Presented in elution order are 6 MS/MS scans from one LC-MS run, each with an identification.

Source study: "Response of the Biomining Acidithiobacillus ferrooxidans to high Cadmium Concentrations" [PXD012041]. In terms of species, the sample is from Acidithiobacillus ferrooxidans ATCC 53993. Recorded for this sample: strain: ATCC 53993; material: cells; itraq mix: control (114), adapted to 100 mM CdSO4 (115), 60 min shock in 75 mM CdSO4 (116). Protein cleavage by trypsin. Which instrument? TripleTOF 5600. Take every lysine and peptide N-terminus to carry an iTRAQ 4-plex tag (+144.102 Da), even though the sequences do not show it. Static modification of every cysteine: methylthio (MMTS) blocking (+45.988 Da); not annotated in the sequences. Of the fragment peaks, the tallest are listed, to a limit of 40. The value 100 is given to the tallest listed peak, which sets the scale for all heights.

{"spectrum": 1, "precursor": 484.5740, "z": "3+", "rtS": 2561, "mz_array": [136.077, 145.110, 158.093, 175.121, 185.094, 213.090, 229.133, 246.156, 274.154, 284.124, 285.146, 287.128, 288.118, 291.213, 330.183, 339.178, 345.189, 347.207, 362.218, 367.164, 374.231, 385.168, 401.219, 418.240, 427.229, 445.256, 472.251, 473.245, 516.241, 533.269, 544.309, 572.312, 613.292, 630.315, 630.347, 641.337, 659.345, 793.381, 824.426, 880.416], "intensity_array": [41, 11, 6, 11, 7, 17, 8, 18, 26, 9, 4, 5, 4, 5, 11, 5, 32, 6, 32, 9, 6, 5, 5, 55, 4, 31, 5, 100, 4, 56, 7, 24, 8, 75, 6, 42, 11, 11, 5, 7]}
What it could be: {"EAQVSYPDATAR": "confident, 99%"}
Modifications: only the fixed ones; Precursor mass error: -11.9 ppm; Bonds covered: 11 of 11
What each peak is: 473.245 -> b3 | 630.315 -> y6 | 533.269 -> y5 | 418.240 -> y4 | 641.337 -> b5-H2O | 136.077 -> imm. Y | 345.189 -> b2 | 445.256 -> a3 | 274.154 -> b1 | 572.312 -> b4 | 246.156 -> y2 | 145.110 -> whole tag | 330.183 -> y3-NH3 | 659.345 -> b5 | 175.121 -> y1 | 793.381 -> y7 | 284.124 -> internal PDA | 229.133 -> y2-NH3 | 613.292 -> y6-NH3 | 880.416 -> y8 | 158.093 -> y1-NH3 | 347.207 -> y3 | 401.219 -> y4-NH3 | 516.241 -> y5-NH3 | 288.118 -> internal DAT

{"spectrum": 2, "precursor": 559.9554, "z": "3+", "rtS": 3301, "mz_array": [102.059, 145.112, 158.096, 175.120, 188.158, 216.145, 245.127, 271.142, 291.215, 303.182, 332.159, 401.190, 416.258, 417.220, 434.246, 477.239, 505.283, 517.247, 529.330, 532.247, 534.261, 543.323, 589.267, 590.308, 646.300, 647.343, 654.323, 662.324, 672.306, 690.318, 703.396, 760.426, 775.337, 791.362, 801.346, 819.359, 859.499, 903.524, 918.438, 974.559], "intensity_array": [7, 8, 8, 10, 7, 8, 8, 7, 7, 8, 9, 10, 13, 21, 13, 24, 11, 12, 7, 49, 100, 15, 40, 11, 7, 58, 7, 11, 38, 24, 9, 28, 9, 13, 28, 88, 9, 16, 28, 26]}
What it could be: {"ASNDGTEVIIGGASSR": "confident, 99%"}
Modifications: only the fixed ones; Precursor mass error: -0.5 ppm; Bonds covered: 12 of 15
What each peak is: 534.261 -> y6 | 819.359 -> b7 | 647.343 -> y7 | 532.247 -> b4 | 589.267 -> b5 | 672.306 -> b6-H2O | 760.426 -> y8 | 801.346 -> b7-H2O | 918.438 -> b8 | 690.318 -> b6 | 477.239 -> y5 | 417.220 -> b3 | 791.362 -> a7 | 662.324 -> a6 | 175.120 -> y1 | 332.159 -> y3-NH3 | 859.499 -> y9 | 216.145 -> b1 | 158.096 -> y1-NH3 | 303.182 -> b2 | 245.127 -> y2-NH3

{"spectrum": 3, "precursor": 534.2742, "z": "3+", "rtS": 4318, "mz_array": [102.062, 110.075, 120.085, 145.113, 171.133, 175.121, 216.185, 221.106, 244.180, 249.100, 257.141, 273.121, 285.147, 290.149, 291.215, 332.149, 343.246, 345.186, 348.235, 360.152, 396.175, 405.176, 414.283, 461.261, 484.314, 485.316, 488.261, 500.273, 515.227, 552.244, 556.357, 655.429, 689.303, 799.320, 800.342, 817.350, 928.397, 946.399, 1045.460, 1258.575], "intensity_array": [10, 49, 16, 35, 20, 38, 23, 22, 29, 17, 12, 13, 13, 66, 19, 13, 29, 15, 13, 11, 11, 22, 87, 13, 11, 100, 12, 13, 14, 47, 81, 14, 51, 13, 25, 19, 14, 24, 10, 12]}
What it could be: {"VVAAAVEQHFDDR": "confident, 99%"}
Modifications: only the fixed ones; Precursor mass error: -7.4 ppm; Bonds covered: 12 of 12
What each peak is: 485.316 -> b4 | 414.283 -> b3 | 556.357 -> b5 | 290.149 -> y2 | 689.303 -> y5 | 552.244 -> y4 | 175.121 -> y1 | 244.180 -> b1 | 343.246 -> b2 | 800.342 -> y6-NH3 | 946.399 -> y7 | 216.185 -> a1 | 405.176 -> y3 | 817.350 -> y6 | 928.397 -> y7-H2O | 655.429 -> b6 | 273.121 -> y2-NH3 | 1258.575 -> y11 | 1045.460 -> y8

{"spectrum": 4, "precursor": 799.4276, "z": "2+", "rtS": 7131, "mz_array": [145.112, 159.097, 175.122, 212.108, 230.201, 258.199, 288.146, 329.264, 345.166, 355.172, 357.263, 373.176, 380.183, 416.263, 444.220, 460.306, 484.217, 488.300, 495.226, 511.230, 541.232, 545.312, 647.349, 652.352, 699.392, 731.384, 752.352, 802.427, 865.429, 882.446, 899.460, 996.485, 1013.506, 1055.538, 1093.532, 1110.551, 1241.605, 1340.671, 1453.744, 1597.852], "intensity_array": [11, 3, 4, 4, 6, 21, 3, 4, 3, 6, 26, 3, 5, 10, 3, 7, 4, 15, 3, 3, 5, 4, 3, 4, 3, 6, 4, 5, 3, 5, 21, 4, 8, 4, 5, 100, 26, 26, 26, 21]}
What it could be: {"LVMPNPAWEGIAR": "confident, 99%"}
Modifications: only the fixed ones; Precursor mass error: -10.1 ppm; Bonds covered: 9 of 12
What each peak is: 1110.551 -> y10 | 357.263 -> b2 | 1241.605 -> y11 | 1340.671 -> y12 | 899.460 -> y8 | 1597.852 -> prec | 488.300 -> b3 | 416.263 -> y4 | 1013.506 -> y9 | 460.306 -> a3 | 230.201 -> a1 | 731.384 -> y6 | 355.172 -> internal PAW | 802.427 -> y7 | 1093.532 -> y10-NH3 | 882.446 -> y8-NH3 | 996.485 -> y9-NH3 | 484.217 -> internal PAWE | 329.264 -> a2 | 545.312 -> y5 | 699.392 -> b5

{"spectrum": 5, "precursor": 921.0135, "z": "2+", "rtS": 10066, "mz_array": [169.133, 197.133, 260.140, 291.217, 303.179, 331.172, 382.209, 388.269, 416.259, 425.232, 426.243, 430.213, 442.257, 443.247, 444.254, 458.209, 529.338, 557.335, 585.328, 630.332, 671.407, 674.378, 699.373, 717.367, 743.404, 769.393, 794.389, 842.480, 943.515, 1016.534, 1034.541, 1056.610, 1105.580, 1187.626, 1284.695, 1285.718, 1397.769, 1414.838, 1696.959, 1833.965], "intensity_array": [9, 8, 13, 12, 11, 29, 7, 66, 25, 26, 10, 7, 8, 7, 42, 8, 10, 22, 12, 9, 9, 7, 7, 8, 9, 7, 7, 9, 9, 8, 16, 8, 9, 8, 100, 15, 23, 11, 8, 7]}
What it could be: {"DAILPMLTVLAAAQNR": "confident, 99%"}
Modifications: only the fixed ones; Precursor mass error: -12.9 ppm; Bonds covered: 10 of 15
What each peak is: 1284.695 -> y12 | 444.254 -> b3 | 331.172 -> b2 | 416.259 -> a3 | 1397.769 -> y13 | 557.335 -> b4 | 260.140 -> b1 | 585.328 -> y11-H2O²⁺ | 303.179 -> a2 | 529.338 -> a4 | 426.243 -> b3-H2O | 943.515 -> y9 | 743.404 -> y7 | 630.332 -> y6 | 842.480 -> y8 | 1187.626 -> y11 | 1056.610 -> y10

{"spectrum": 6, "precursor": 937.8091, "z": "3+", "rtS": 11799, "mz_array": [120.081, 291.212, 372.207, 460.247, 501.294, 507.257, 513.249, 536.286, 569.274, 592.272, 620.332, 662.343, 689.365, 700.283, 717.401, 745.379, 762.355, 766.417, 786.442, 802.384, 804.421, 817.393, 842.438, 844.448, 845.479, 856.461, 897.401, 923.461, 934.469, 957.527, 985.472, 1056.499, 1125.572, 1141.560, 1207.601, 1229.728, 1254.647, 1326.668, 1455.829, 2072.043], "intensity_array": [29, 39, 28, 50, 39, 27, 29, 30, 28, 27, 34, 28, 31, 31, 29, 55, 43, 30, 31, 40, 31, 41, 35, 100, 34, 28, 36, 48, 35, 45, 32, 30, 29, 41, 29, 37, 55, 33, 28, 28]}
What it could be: {"SEVVEGVIVEEGSVISMGVFIGSSTR": "fairly confident, 90%"}
Modifications: only the fixed ones; Precursor mass error: -15.6 ppm; Bonds covered: 8 of 25
What each peak is: 844.448 -> b7 | 745.379 -> b6 | 1254.647 -> y12 | 460.247 -> b3 | 957.527 -> b8 | 1141.560 -> y11 | 620.332 -> y6 | 120.081 -> imm. F | 507.257 -> y5